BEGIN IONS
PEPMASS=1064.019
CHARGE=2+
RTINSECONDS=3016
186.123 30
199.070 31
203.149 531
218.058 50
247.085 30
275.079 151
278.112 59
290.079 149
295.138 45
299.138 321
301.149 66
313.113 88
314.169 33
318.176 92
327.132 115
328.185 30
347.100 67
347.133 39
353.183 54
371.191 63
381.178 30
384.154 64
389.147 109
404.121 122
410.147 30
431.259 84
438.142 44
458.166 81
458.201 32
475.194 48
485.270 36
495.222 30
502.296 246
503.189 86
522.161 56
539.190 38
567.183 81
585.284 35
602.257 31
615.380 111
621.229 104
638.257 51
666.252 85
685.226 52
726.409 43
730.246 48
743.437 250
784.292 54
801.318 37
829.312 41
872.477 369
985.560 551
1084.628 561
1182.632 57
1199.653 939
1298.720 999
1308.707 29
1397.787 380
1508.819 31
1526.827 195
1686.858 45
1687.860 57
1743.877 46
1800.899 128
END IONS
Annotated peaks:
  203.149 y(1)
  318.176 y(2)
  431.259 y(3)
  502.296 y(4)
  615.380 y(5)
  743.437 y(6)
  872.477 y(7)
  985.560 y(8)
  1084.628 y(9)
  1199.653 y(10)
  1298.720 y(11)
  1397.787 y(12)
  1526.827 y(13)
  1686.858 y(14)
  1743.877 y(15)
  1800.899 y(16)
  327.132 b(2)
  384.154 b(3)
  730.246 b(6)
  829.312 b(7)
  186.123 y(1)-NH3
  301.149 y(2)-NH3
  485.270 y(4)-NH3
  726.409 y(6)-NH3
  1182.632 y(10)-NH3
  1508.819 y(13)-H2O
  299.138 a(2)
  801.318 a(7)
  218.058 int GC[+57.0215]
  275.079 int GGC[+57.0215]
  278.112 int YGG
  290.079 int C[+57.0215]E
  314.169 int VVD
  328.185 int EVV
  347.100 int GC[+57.0215]E
  371.191 int IEQ
  389.147 int C[+57.0215]EV
  404.121 int GGC[+57.0215]E
  438.142 int YGGC[+57.0215]
  1687.860 y(14) isotope
Putative IDs:
  YYGGC[+57.0215]EVVDVIEQIAIDR[+28.0313], probability 90%
Modifications: carbamidomethylation on C5 and dimethylation on R18 | Bonds covered: 16 of 17 | From protein: Serine hydroxymethyltransferase (glyA, A5FEF4) | Species: Flavobacterium johnsoniae | Order not fixed by the main ion series: none

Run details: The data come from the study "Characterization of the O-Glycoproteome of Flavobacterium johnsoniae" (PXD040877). The analysed material came from Flavobacterium johnsoniae UW101. Conditions of this sample: strain: UW101; material: soluble fraction; extract: SDS-PAGE gel bands, trypsin digest. Digestion protease: trypsin. Source instrument: Orbitrap Fusion Lumos.